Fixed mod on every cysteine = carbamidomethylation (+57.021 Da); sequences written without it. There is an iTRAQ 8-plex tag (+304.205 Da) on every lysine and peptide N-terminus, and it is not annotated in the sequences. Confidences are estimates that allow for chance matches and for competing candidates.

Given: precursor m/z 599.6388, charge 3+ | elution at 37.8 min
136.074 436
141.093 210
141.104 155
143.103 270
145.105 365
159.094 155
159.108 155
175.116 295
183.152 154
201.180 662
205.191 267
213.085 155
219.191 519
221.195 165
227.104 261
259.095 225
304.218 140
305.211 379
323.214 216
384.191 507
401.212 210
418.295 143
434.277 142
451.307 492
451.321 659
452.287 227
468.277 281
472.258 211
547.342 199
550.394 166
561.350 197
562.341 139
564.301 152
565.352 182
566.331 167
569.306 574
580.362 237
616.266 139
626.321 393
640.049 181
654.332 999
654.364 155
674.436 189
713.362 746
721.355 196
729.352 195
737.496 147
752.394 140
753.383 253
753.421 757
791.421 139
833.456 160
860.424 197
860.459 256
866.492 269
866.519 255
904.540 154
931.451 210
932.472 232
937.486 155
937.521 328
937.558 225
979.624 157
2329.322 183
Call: FSDVLAFSGPAPER
Match probability: 99%
Close rivals: nothing close
Modifications: only the fixed ones; Calculated mass: 1795.9412 Da; Intensity explained: 36%; Bond coverage: 11 of 13; Residues the ladder does not order: S2-D3, P12-E13
Peak assignments:
175.12 y(1)
401.21 y(3)
472.26 y(4)
569.31 y(5)
626.32 y(6)
713.36 y(7)
860.42 y(8)
931.45 y(9)
452.29 b(1)
654.33 b(3)
753.42 b(4)
866.49 b(5)
937.52 b(6)
384.19 y(3)-17
305.21 cleaved tag

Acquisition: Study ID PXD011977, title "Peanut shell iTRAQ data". The sample analysed here came from Arachis hypogaea. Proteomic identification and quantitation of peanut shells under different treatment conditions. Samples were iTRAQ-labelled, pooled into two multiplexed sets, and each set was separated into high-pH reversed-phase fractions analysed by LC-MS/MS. Experimental condition: run type: fraction series; material: shell; extract: high-pH reversed-phase peptide fraction; itraq channels: mixed treatment conditions. The digest was prepared with trypsin. Acquisition instrument: TripleTOF 5600.